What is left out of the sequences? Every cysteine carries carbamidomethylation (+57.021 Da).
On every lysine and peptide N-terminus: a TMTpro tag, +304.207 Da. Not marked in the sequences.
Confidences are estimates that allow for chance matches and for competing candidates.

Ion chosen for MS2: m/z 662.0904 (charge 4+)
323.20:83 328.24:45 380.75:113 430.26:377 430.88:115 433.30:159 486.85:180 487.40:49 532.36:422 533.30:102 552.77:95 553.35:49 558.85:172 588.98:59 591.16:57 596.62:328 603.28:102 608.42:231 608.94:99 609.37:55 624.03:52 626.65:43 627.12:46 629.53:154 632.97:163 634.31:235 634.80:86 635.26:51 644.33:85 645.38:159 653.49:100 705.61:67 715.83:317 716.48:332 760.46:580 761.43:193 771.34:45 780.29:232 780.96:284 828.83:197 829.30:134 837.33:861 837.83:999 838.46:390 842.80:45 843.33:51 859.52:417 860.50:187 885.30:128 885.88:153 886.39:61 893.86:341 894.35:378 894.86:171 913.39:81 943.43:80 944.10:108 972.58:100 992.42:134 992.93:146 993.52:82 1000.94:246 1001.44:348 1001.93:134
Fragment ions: 634.31 y10²⁺ | 715.83 y11²⁺ +Y | 780.29 y12²⁺ +E | 837.83 y13²⁺ +N | 558.85 y13³⁺ | 894.35 y14²⁺ +L | 943.43 y15²⁺ +V | 629.53 y15³⁺ | 1001.44 y16²⁺ +D | 705.61 y17³⁺ +L | 433.30 b1 +Q | 532.36 b2 +V | 645.38 b3 +L | 760.46 b4 +D | 859.52 b5 +V | 972.58 b6 +L | 596.62 y14³⁺ or y5 | 533.30 b2 isotope | 761.43 b4 isotope | 860.50 b5 isotope
Best hit: QVLDVLNEYYEQHNANVHR
Certainty: 0.99
Mods: only the fixed ones
Chemical formula: C110[13C]7H178N32[15N]2O36
Calculated monoisotopic mass: 2644.3319 Da
Share of listed intensity explained: 47%
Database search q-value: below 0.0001
From protein: cysteine desulfurase (KY5_1842c, A0A291Q4Z5)
Protein positions: 44-62
Protein's organism: Streptomyces formicae
Neutral mass: 2644.332 Da
Stretches of unproven order: Y10-R19

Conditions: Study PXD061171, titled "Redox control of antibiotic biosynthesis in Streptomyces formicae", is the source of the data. Sample species: Streptomyces formicae. Sample details: material: whole-cell biomass; medium: SFM agar; time: 5 days growth. The protease used was trypsin. Run on Orbitrap Eclipse, fragmented with CID. The fragment scans are low resolution (about ±0.5 m/z).